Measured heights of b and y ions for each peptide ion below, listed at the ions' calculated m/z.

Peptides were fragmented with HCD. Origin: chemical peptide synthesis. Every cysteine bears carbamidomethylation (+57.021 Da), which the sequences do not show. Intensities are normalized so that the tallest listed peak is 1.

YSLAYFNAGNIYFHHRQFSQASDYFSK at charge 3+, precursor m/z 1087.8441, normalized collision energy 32
251.103; 1.00 b2
544.277; 0.90 y4
435.224; 0.80 b4
234.145; 0.73 y2
364.187; 0.58 b3
1024.474; 0.54 y16(2+)
1332.623; 0.49 y22(2+)
1259.088; 0.45 y21(2+)
1414.154; 0.42 y23(2+)
1166.548; 0.41 y19(2+)
800.879; 0.41 y13(2+)
381.213; 0.37 y3
746.336; 0.32 y6
817.373; 0.30 y7
869.408; 0.28 y14(2+)
1202.067; 0.28 y20(2+)
1032.463; 0.21 y9
147.113; 0.19 y1
942.942; 0.19 y15(2+)
1737.809; 0.19 y14
930.436; 0.17 b8
1081.016; 0.13 y17(2+)

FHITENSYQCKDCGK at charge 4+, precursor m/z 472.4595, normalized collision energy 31
285.135; 1.00 b2
573.239; 0.64 y9(2+)
529.723; 0.56 y8(2+)
398.219; 0.55 b3
364.165; 0.45 y3
767.317; 0.41 y6
499.266; 0.37 b4
479.192; 0.31 y4
448.192; 0.29 y7(2+)
384.162; 0.28 y6(2+)
630.261; 0.27 y10(2+)
628.309; 0.20 b5
204.134; 0.19 y2
147.113; 0.19 y1
742.352; 0.12 b6
895.376; 0.12 y7
829.384; 0.05 b7
304.147; 0.03 y5(2+)
314.658; 0.02 b5(2+)
250.137; 0.02 b4(2+)
1058.439; 0.02 y8
694.782; 0.02 y11(2+)

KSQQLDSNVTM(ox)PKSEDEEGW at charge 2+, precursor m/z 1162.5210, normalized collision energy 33
1076.453; 1.00 y9
700.362; 0.81 b6
1000.506; 0.41 b9
585.336; 0.36 b5
344.193; 0.28 b3
262.119; 0.26 y2
1101.553; 0.18 b10
205.097; 0.18 y1
901.437; 0.17 b8
787.394; 0.17 b7
1248.589; 0.17 b11
979.400; 0.15 y8
472.251; 0.14 b4
216.134; 0.13 b2
391.161; 0.11 y3
902.923; 0.09 b16(2+)
520.204; 0.08 y4
1324.536; 0.08 y11
1223.489; 0.06 y10
851.305; 0.06 y7
1060.476; 0.06 b19(2+)
845.409; 0.05 b15(2+)

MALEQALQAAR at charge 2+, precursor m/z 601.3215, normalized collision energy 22
757.432; 1.00 y7
886.474; 0.80 y8
629.373; 0.73 y6
500.283; 0.72 y9(2+)
203.085; 0.65 b2
558.336; 0.56 y5
316.169; 0.46 b3
317.193; 0.39 y3
445.252; 0.38 y4
999.558; 0.36 y9
644.307; 0.26 b6
573.270; 0.24 b5
246.156; 0.23 y2
175.119; 0.23 y1
445.212; 0.22 b4
885.450; 0.15 b8
535.801; 0.15 y10(2+)
956.487; 0.11 b9
1070.595; 0.11 y10
1027.524; 0.10 b10
379.219; 0.09 y7(2+)
443.741; 0.07 y8(2+)